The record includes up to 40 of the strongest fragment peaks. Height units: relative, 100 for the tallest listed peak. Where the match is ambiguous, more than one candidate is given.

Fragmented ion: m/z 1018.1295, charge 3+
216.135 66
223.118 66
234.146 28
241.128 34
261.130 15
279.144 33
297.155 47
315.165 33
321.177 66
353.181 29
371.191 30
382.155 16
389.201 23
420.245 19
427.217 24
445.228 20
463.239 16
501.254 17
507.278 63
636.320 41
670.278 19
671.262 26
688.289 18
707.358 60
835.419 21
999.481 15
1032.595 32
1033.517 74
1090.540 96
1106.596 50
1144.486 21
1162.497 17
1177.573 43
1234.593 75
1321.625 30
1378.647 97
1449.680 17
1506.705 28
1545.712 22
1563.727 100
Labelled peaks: 216.135 y2-H2O | 234.146 y2 | 321.177 y3 | 420.245 y4 | 507.278 y5 | 636.320 y6 | 670.278 b8-H2O | 671.262 b8-NH3 | 688.289 b8 | 707.358 y7 | 835.419 y8 | 1033.517 y10 | 1090.540 y11 | 1144.486 b14-H2O | 1162.497 b14 | 1177.573 y12 | 1234.593 y13 | 1321.625 y14 | 1378.647 y15 | 1449.680 y16 | 1506.705 y17 | 1545.712 y18-H2O | 1563.727 y18
Rank 1: SNSEGGGVSSGSGVNGGVGGAGSGSGPTQAESVSKS (confident, 99%)
Chemical formula: C118H194N40O55 | Monoisotopic mass: 3051.3613 Da | Mass error: +1.8 ppm | Cleavages seen: 18 of 35 | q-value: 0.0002 | Protein: C3H1-type domain-containing protein (LOC112278079, A0A2K1ICS8) | Position in protein: 372-407 | Neutral mass: 3051.367 Da | Order taken from the database: S1-V8, S9-V14, N15-V18, P27-T28, K35-S36

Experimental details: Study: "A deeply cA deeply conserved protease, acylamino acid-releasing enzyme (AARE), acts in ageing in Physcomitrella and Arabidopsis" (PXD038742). Protonema extracts; anti-GFP (GFP-Trap) immunoprecipitation of Citrine-tagged AARE; SDS-PAGE band excision or on-bead trypsin digestion, C18 StageTips; nanoLC-MS/MS on Orbitrap Q Exactive Plus; Mascot and MaxQuant label-free quantification. Enzyme: trypsin.